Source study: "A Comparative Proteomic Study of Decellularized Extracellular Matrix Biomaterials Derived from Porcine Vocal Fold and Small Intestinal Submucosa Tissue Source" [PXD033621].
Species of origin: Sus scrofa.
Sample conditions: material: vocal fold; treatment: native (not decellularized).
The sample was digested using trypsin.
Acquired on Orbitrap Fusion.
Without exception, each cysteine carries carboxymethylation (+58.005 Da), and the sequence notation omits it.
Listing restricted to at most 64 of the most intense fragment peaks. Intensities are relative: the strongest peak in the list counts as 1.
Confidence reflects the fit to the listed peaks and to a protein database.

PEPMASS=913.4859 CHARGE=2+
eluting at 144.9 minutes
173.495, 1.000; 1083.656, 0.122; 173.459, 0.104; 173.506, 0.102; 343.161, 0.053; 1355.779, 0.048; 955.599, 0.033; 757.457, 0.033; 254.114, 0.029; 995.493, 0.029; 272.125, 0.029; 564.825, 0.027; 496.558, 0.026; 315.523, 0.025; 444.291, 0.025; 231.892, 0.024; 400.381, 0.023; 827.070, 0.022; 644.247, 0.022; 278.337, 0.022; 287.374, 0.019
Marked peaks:
y4 444.291
y7 +ELA 757.457
y9 +VV 955.599
y11 +GA 1083.656
b3 +(ac)-ASA 272.125
b4 +A 343.161
b7 +EGD 644.247
b3-H2O 254.114
Top candidate: (ac)-ASAAEGDVGAVVELAGVLR
Est. probability: 90%
Modified residues: acetylation on the N-terminus
Formula: C78H132N22O28
Monoisotopic mass: 1824.9581 Da
Precursor mass error: -0.5 ppm
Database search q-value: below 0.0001
Precursor neutral mass: 1824.957 Da
Order taken from the database: A1-A3, E5-D7, G9-A10, E13-A15, G16-R19